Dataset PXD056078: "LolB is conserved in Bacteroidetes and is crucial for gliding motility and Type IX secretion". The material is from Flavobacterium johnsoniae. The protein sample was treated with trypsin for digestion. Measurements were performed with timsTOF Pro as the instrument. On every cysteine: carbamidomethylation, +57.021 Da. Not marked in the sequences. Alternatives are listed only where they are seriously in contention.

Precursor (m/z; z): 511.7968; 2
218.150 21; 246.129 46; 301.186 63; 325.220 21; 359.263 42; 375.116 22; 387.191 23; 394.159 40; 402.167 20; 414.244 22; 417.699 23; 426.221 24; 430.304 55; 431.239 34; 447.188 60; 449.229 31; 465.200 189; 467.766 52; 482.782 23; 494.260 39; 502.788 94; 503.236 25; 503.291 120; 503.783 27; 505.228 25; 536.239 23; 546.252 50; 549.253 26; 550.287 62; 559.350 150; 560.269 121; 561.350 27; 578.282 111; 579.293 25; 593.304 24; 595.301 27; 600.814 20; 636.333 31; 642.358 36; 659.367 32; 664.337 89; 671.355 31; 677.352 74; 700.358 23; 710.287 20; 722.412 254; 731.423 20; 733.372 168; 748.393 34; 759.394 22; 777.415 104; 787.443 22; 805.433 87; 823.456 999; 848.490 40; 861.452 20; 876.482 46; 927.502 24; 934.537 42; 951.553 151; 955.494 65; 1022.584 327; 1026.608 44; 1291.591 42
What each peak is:
  359.263 y3 +IVK
  430.304 y4 +A
  559.350 y5 +E
  722.412 y6 +Y
  823.456 y7 +T
  951.553 y8 +K
  301.186 b3 +AKT
  593.304 b5 +YE
  664.337 b6 +A
  777.415 b7 +I
  876.482 b8 +V
  805.433 y7-H2O
  934.537 y8-NH3
  467.766 y8-NH3²⁺
  759.394 b7-H2O
  636.333 a6
  848.490 a8
  502.788 precursor-H2O²⁺
  503.291 precursor-NH3²⁺
  1022.584 precursor
  394.159 internal TYE
  465.200 internal TYEA
Proposed peptides:
  AKTYEAIVK (confident)
PTMs: none; Error: -1.7 ppm; Explained intensity: 65%; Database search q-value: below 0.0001; Protein match: DNA-directed RNA polymerase subunit beta (rpoB, A5FIJ3); Position in protein: 1231-1239